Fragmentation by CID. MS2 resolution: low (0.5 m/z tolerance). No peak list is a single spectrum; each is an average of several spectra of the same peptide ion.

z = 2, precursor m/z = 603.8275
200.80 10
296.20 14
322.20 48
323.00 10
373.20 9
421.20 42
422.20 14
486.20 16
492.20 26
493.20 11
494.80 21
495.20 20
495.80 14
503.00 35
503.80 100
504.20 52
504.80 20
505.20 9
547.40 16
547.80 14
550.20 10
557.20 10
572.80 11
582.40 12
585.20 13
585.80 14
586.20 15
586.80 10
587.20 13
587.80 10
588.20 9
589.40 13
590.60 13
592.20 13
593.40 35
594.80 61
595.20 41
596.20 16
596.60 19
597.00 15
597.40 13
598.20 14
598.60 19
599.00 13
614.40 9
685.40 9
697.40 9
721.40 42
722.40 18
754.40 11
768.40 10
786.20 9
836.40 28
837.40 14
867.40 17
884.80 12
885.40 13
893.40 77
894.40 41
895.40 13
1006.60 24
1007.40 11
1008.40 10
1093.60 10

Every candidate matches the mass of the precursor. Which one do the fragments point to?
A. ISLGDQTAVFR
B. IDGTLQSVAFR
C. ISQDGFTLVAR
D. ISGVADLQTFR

Best fit: A
How many b and y ions match? 16 for A, 5 for B, 5 for C and 7 for D.

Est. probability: 99%
Peak annotations:
y2 322.20
y3 421.20
y4 492.20
y5 593.40
y6 721.40
y7 836.40
y8 893.40
y9 1006.60
y9(2+) 503.80
y10 1093.60
y10(2+) 547.40
b5 486.20
b6 614.40
b9 885.40
b3-H2O 296.20
b7-H2O 697.40
b8-H2O 768.40
b9-H2O 867.40
parent-H2O(2+) 594.80
y3+i 422.20
y4+i 493.20
y6+i 722.40
y7+i 837.40
y8+i 894.40
y9+i 1007.40